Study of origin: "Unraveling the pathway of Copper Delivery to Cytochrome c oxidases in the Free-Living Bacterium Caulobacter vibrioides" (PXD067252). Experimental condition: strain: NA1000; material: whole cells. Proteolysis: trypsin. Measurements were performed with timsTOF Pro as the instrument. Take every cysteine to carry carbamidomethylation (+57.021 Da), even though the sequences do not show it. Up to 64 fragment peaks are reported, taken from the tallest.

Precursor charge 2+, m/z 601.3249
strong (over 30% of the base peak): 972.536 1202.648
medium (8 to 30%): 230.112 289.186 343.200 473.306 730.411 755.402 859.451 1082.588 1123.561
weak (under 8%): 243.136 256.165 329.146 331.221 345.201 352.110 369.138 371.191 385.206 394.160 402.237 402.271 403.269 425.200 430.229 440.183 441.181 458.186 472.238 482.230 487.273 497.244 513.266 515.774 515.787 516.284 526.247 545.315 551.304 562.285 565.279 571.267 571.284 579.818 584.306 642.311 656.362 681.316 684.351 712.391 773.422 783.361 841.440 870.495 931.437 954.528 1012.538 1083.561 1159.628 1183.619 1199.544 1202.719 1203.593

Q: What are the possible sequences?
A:
1. TQLEQEALAAK [very strong, 99%]

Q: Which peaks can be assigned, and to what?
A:
289.186  y3
402.271  y4
473.306  y5
730.411  y7
859.451  y8
430.229  y8++
972.536  y9
230.112  b2
343.200  b3
472.238  b4
712.391  y7-H2O
841.440  y8-H2O
954.528  y9-H2O
1082.588  y10-H2O
1083.561  y10-NH3
783.361  b7-NH3
243.136  internal LE
256.165  internal ALA
329.146  internal QEA
371.191  internal QLE
385.206  internal EALA
458.186  internal EQEA